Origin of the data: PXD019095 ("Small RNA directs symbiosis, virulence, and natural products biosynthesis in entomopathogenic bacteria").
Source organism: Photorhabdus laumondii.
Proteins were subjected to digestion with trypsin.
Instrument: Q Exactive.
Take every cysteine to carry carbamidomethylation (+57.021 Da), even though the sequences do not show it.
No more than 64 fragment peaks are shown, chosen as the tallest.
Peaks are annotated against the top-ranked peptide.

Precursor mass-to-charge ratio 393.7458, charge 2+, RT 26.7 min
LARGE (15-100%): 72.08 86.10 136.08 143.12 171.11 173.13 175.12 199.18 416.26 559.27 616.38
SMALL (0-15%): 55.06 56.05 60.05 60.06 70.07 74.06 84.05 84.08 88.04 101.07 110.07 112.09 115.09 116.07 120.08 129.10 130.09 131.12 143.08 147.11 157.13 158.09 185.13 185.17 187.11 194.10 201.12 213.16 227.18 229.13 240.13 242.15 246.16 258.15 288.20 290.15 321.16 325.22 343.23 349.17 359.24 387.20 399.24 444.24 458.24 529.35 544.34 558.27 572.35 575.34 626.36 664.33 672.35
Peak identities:
  175.12 y1
  246.16 y2
  359.24 y3
  416.26 y4
  529.35 y5
  616.38 y6
  171.11 b2
  258.15 b3
  158.09 y1-NH3
  229.13 y2-NH3
  399.24 y4-NH3
  240.13 b3-H2O
  143.12 a2
  157.13 int. IA-CO
  173.13 int. SL-CO
  185.13 int. IA
  187.11 int. VS
  201.12 int. SL
  242.15 int. GIA
  60.05 imm S
  72.08 imm V
  86.10 imm L/I
  112.09 imm R-NH3
Putative peptide: AVSLGIAR (99%)
Modifications: none
Calculated monoisotopic mass: 785.4759 Da
Mass error: +1.4 ppm
Explained intensity: 72%
Backbone bonds with an ion: 6 of 7
Observed mass: 785.477 Da
Residues the ladder does not order: A1-V2